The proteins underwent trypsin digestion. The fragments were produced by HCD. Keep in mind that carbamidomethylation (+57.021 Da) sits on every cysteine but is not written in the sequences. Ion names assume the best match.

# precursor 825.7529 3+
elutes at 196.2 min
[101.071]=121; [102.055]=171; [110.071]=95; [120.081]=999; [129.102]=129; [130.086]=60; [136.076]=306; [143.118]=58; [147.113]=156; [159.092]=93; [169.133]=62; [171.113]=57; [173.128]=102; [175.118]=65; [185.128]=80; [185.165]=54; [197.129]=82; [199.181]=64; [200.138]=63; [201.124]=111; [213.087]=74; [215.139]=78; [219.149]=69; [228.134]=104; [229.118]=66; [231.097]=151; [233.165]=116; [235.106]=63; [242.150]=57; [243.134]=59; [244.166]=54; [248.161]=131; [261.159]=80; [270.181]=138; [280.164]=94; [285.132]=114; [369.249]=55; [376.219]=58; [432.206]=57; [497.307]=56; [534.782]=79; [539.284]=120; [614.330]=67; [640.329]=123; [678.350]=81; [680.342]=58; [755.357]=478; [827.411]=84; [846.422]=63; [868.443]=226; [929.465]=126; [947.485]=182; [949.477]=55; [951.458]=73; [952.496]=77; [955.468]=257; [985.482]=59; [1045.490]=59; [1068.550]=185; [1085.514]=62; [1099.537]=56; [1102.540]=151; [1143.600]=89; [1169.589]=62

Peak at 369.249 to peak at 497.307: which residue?
Gap: 128.058 | Match: glutamine (Q) | Residue mass: 128.059

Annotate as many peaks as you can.
y1 +K 147.113; y2 +T 248.161; y3 +Q 376.219; y4 +Y 539.284; y5 +T 640.329; y6 +N[+0.9840] 755.357; y7 +L 868.443; y8 +S 955.468; y9 +F 1102.540; b3 +VGL 270.181; b4 +V 369.249; b5 +Q 497.307; b9 947.485; b11 +PV 1143.600; y1-NH3 130.086; y9-NH3 1085.514; y18-NH3++ 1045.490; b9-H2O 929.465; a2 129.102; internal-GL-CO 143.118; internal-PV-CO 169.133; internal-GL 171.113; internal-VT-CO 173.128; internal-PV 197.129; internal-VQ-CO 200.138; internal-VT 201.124; internal-TE-H2O 213.087; internal-VQ 228.134; internal-LN[+0.9840] 229.118; internal-TE 231.097; internal-FS 235.106; imm. Q 101.071; imm. E 102.055; imm. F 120.081; imm. Y 136.076

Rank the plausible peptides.
- VGLVQFSDTPVTEFSLN[+0.9840]TYQTK - 0.99

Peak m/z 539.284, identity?
m/z 539.284 corresponds to y4, i.e. the last 4 residues (YQTK), charge 1+.

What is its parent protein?
Collagen alpha-3(VI) chain (COL6A3, P12111), residues 678 to 699.

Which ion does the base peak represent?
m/z 120.081 represents imm. F, namely the immonium ion of phenylalanine.

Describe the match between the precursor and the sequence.
Calculated m/z 825.7478 implies an error of +6.1 ppm.